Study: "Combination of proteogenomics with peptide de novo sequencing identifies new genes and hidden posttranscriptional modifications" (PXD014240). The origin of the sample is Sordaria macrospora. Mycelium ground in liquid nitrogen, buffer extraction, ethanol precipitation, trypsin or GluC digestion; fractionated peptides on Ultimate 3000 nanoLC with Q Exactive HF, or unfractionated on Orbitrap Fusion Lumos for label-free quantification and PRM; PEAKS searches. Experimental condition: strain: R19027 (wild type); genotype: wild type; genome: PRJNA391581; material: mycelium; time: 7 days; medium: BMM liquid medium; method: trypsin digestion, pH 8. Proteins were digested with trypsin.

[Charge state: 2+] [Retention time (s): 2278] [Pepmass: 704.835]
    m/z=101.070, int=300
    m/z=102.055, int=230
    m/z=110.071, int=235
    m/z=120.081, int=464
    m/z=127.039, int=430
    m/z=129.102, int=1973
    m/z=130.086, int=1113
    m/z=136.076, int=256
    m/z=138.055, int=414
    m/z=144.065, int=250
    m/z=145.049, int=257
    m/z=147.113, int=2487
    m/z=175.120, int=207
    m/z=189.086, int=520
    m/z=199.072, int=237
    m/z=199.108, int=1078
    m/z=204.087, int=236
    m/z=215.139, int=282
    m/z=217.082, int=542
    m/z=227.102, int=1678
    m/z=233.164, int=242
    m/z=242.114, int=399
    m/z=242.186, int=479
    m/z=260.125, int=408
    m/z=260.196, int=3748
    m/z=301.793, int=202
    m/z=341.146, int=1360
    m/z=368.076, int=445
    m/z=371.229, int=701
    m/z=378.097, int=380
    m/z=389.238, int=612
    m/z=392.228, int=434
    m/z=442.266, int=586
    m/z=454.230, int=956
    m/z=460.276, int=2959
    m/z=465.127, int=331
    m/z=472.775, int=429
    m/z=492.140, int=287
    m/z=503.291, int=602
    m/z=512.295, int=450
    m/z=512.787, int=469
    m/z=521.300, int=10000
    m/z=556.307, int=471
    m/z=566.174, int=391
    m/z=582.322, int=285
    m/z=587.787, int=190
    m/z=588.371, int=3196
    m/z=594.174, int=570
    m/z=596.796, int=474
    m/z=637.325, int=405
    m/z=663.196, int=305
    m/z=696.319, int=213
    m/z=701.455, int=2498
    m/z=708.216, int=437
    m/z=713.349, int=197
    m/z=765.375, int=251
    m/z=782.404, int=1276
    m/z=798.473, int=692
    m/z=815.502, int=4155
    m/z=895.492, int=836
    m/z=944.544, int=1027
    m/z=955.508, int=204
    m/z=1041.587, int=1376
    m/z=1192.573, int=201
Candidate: DTC(triox)PENLKAELK, 90%
Share of listed intensity explained: 84%; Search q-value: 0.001
Peak assignments: 102.055 [imm. E], 129.102 [y1-18], 130.086 [y1-17], 147.113 [y1], 189.086 [a2], 199.072 [b2-18], 199.108 [internal PE-28], 217.082 [b2], 227.102 [internal PE], 242.186 [y2-18], 260.196 [y2], 341.146 [internal PEN], 368.076 [b3], 371.229 [y3-18], 378.097 [internal C(triox)PE], 389.238 [y3], 442.266 [y4-18], 454.230 [internal PENL], 460.276 [y4], 465.127 [b4], 472.775 [y8(2+)], 492.140 [internal C(triox)PEN], 512.295 [y9-18(2+)], 512.787 [y9-17(2+)], 521.300 [y9(2+)], 566.174 [a5], 582.322 [internal PENLK], 587.787 [y10-18(2+)], 588.371 [y5], 594.174 [b5], 596.796 [y10(2+)], 696.319 [p-17(2+)], 701.455 [y6], 708.216 [b6], 798.473 [y7-17], 815.502 [y7], 944.544 [y8], 1041.587 [y9], 1192.573 [y10]